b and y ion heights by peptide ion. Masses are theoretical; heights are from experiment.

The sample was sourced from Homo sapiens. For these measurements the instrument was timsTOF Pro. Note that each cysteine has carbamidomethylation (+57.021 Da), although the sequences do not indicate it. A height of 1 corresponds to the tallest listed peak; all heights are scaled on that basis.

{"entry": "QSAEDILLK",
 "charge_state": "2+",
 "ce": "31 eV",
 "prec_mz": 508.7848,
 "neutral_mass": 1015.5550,
 "mzs": [260.197,373.281,486.365,531.205,601.392,644.289,730.435,757.373,801.472,870.457,888.504],
 "intensities": [0.505,1.000,0.729,0.335,0.420,0.383,0.452,0.590,0.484,0.138,0.441],
 "ann": ["y2","y3","y4","b5","y5","b6","y6","b7","y7","b8","y8"]}

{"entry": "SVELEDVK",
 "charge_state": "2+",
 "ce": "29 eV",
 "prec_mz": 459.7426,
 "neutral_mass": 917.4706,
 "mzs": [187.108,316.150,361.208,490.251,558.277,603.335,673.304,732.377,772.372,831.446],
 "intensities": [0.364,0.182,0.344,0.320,0.417,0.571,0.328,1.000,0.275,0.364],
 "ann": ["b2","b3","y3","y4","b5","y5","b6","y6","b7","y7"]}

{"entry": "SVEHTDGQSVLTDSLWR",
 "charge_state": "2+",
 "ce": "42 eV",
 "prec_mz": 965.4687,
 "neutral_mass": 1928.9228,
 "mzs": [453.209,561.314,676.341,890.473,989.541,1376.680],
 "intensities": [1.000,0.649,0.844,0.805,0.844,0.740],
 "ann": ["b4","y4","y5","y7","y8","y12"]}

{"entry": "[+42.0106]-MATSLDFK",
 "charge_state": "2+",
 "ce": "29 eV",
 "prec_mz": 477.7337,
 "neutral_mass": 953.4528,
 "mzs": [409.208,522.292,546.259,609.324,781.409],
 "intensities": [0.890,0.697,0.393,0.593,1.000],
 "ann": ["y3","y4","b5","y5","y7"]}

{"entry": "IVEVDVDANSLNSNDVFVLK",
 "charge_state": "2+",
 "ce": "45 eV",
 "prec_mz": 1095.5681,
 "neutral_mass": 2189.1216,
 "mzs": [213.160,342.202,359.265,441.271,506.334,556.298,655.366,720.429,770.393,834.472,841.430,921.504,955.473,1035.547,1042.505,1148.631,1155.589,1235.663,1269.632,1349.706,1535.770,1585.734],
 "intensities": [0.403,0.425,1.000,0.571,0.583,0.236,0.155,0.313,0.266,0.292,0.541,0.227,0.528,0.232,0.515,0.275,0.408,0.189,0.245,0.232,0.189,0.266],
 "ann": ["b2","b3","y3","b4","y4","b5","b6","y6","b7","y7","b8","y8","b9","y9","b10","y10","b11","y11","b12","y12","y14","b15"]}

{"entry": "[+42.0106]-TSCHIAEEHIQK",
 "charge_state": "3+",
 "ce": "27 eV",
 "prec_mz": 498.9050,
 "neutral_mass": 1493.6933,
 "mzs": [528.187,552.793,554.230,641.271,654.357,674.801,676.325,712.308,854.437,967.521,970.393,1104.580,1107.452,1220.536],
 "intensities": [0.827,0.945,0.864,0.682,0.563,1.000,0.818,0.446,0.618,0.218,0.109,0.754,0.354,0.545],
 "ann": ["b4","y9 2+","b9 2+","b5","y5","b11 2+","y11 2+","b6","y7","y8","b8","y9","b9","b10"]}

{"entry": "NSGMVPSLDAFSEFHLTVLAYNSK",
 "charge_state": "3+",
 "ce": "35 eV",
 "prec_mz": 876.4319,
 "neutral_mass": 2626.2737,
 "mzs": [348.188,390.144,489.213,582.288,695.372,895.488,921.457,977.999,1021.515,1070.042,1119.514,1119.576,1145.631,1185.096,1213.607,1257.123],
 "intensities": [0.604,0.868,0.755,0.660,0.547,0.283,1.000,0.576,0.679,0.821,0.613,0.953,0.472,0.576,0.764,0.698],
 "ann": ["y3","b4","b5","y5","y6","y8","y16 2+","y17 2+","y18 2+","y19 2+","b11","y20 2+","y10","y21 2+","y22 2+","y23 2+"]}

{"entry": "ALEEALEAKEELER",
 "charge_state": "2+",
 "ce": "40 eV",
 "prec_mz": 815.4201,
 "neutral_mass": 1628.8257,
 "mzs": [314.171,417.246,443.214,514.251,546.288,627.335,675.331,756.377,803.426,827.415,874.463,955.509,1003.505,1084.552,1116.589,1187.627,1213.595,1316.669,1445.712,1558.796],
 "intensities": [0.603,0.320,0.052,0.675,0.696,0.186,0.521,0.913,0.979,0.670,1.000,0.459,0.645,0.459,0.876,0.516,0.222,0.314,0.283,0.242],
 "ann": ["b3","y3","b4","b5","y4","b6","y5","b7","y6","b8","y7","b9","y8","b10","y9","y10","b11","y11","y12","y13"]}

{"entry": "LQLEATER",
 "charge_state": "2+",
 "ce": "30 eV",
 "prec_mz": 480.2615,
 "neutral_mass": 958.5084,
 "mzs": [242.150,304.162,405.209,476.246,605.289,718.373,846.432],
 "intensities": [0.049,0.051,0.054,0.234,0.186,1.000,0.149],
 "ann": ["b2","y2","y3","y4","y5","y6","y7"]}

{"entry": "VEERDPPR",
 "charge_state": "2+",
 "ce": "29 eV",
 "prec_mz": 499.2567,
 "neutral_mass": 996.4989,
 "mzs": [229.118,272.172,358.161,369.224,484.251,514.262,629.289,726.342,769.395],
 "intensities": [0.222,0.270,0.268,1.000,0.211,0.206,0.844,0.240,0.100],
 "ann": ["b2","y2","b3","y3","y4","b4","b5","b6","y6"]}

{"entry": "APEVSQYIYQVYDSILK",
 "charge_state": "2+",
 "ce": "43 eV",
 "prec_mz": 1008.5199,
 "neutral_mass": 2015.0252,
 "mzs": [298.140,397.208,460.313,484.240,575.340,738.403,775.362,837.472,888.446,965.530,1128.594,1241.678,1404.741],
 "intensities": [1.000,0.643,0.607,0.741,0.527,0.581,0.831,0.929,0.544,0.286,0.723,0.420,0.428],
 "ann": ["b3","b4","y4","b5","y5","y6","b7","y7","b8","y8","y9","y10","y11"]}

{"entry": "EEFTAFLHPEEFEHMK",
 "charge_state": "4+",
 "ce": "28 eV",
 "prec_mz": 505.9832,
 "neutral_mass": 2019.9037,
 "mzs": [406.161,475.208,544.255,648.806,691.323,757.858,1046.461],
 "intensities": [0.721,0.713,0.760,1.000,0.178,0.946,0.450],
 "ann": ["b3","y7 2+","y4","y10 2+","y5","y12 2+","y8"]}